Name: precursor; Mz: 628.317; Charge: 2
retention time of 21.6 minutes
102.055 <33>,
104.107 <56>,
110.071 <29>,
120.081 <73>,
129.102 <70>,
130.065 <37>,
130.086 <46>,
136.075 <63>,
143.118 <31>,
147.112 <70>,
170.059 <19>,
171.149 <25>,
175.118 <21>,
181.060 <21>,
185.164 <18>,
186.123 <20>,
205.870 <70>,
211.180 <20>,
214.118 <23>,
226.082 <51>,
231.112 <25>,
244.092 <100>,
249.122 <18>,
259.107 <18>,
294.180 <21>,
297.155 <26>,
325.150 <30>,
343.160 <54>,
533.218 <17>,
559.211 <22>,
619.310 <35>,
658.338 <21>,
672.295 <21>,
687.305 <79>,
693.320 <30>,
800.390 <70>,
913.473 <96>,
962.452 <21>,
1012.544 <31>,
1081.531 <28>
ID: ENVLIGEGAGFK and a sodium ion in place of a proton (+21.982 Da), position not fixed by the fragments
ID confidence: 90%
From protein: Medium-chain specific acyl-CoA dehydrogenase, mitochondrial (Acadm, P45952)
Location: 260-271
Organism: Mus musculus
What each peak is:
- a1+, 102.055
- Imm-F, 120.081
- y1-H2O+, 129.102
- y1-NH3+, 130.086
- y1+, 147.112
- internal NV-CO, 186.123
- internal NV, 214.118
- b2-H2O+, 226.082
- b2+, 244.092
- y2+, 294.180
- b3-H2O+, 325.150
- b3+, 343.160
- precursor-H2O++, 619.310
- y7+, 687.305
- y8+, 800.390
- y9+, 913.473
- b10+, 962.452
- y10+, 1012.544

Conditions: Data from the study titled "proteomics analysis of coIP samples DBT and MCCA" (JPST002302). The sample was prepared from Mus musculus. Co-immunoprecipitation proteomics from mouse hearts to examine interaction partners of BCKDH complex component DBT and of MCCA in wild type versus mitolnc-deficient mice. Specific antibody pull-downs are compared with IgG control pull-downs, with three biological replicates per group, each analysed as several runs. Sample conditions: treatment: anti-MCCA antibody pull-down. The proteins had been digested by trypsin. Spectra from Q Exactive, fragmentation method HCD.